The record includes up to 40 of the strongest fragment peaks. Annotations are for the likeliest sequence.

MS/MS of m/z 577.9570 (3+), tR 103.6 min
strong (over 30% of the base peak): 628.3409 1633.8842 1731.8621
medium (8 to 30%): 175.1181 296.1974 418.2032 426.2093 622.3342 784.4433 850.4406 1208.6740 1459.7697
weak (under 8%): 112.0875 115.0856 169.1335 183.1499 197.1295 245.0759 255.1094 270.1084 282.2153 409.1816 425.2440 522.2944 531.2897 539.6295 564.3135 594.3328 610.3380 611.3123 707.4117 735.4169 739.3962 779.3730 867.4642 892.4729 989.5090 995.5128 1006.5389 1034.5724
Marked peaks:
175.1181: y1
418.2032: y4
531.2897: y5
628.3409: y6
784.4433: y7
1208.6740: y11
779.3730: b14(2+)
610.3380: y6-H2O
611.3123: y6-NH3
270.1084: b3-H3PO4
426.2093: b4-H3PO4
622.3342: b6-H3PO4
735.4169: b7-H3PO4
850.4406: b8-H3PO4
1006.5389: b9-H3PO4
1459.7697: b14-H3PO4
1731.8621: parent
112.0875: imm. R-NH3
Match: S[Phospho]AERPVLDRPIGADR
How sure: 99%
PTMs: phosphorylation on S1 | Calculated mass: 1730.8465 Da | Intensity explained: 51% | Cleavages seen: 6 of 14 | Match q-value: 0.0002 | Precursor neutral mass: 1730.849 Da

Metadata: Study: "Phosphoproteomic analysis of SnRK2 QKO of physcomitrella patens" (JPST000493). Recorded for this sample: organism: Physcomitrella patens. Proteolytic enzyme: trypsin. The spectra were recorded on TripleTOF 5600.